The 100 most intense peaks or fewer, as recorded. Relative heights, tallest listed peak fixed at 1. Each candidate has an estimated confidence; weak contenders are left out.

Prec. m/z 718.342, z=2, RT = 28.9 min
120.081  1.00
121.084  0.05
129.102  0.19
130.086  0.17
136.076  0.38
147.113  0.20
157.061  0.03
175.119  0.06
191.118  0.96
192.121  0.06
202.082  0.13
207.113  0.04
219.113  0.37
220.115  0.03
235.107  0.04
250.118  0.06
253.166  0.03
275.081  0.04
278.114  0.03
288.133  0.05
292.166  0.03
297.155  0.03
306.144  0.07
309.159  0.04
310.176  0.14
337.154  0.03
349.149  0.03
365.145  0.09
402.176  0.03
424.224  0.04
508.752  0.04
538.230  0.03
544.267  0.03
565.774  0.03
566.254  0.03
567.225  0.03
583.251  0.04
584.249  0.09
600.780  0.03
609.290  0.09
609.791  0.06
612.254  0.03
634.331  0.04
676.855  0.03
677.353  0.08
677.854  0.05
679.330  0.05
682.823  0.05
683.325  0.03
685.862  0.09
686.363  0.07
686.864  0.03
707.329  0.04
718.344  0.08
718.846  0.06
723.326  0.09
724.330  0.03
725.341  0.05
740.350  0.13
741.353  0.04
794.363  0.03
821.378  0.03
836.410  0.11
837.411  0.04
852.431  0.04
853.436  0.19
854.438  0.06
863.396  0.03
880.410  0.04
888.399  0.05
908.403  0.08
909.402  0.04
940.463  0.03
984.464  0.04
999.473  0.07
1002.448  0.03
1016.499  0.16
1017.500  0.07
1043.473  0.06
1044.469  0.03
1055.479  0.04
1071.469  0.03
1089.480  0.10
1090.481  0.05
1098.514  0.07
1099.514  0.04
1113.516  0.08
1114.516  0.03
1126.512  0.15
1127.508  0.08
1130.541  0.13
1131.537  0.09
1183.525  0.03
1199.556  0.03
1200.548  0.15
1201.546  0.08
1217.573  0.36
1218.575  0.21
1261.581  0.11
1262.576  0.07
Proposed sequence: AFSNYLRC(+57.02)NYK (confidence 99%)
Formula: C64H94N18O18S | Explained intensity: 80% | Bonds covered: 10 of 10 | Residues whose order the peaks leave open: none
Annotated peaks:
120.081: F immonium
121.084: F immonium+i
129.102: y1-18
130.086: y1-17
136.076: Y immonium
147.113: y1
191.118: a2
192.121: a2+i
202.082: internal-SN
207.113: internal-FS-28
219.113: b2
220.115: b2+i
235.107: internal-FS
250.118: internal-NY-28
275.081: internal-C(+57.02)N
278.114: internal-NY
288.133: b3-18
292.166: y2-18
306.144: b3
310.176: y2
349.149: internal-FSN
365.145: internal-SNY
402.176: b4-18
424.224: y3
508.752: y7(2+)
544.267: internal-LRC(+57.02)N
565.774: y8(2+)
567.225: y4-17
583.251: b5
584.249: y4
600.780: y9-17(2+)
609.290: y9(2+)
609.791: y9(2+)+i
682.823: y10(2+)
683.325: y10(2+)+i
718.344: prec(2+)
718.846: prec(2+)+i
723.326: y5-17
724.330: y5-17+i
740.350: y5
741.353: y5+i
836.410: y6-17
837.411: y6-17+i
852.431: b7
853.436: y6
854.438: y6+i
999.473: y7-17
1016.499: y7
1017.500: y7+i
1098.514: a9
1099.514: a9+i
1113.516: y8-17
1114.516: y8-17+i
1126.512: b9
1127.508: b9+i
1130.541: y8
1131.537: y8+i
1199.556: y9-18
1200.548: y9-17
1201.546: y9-17+i
1217.573: y9
1218.575: y9+i

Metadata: Recorded for this sample: run type: standard. Fragmentation mode: HCD. Source: synthetic peptides.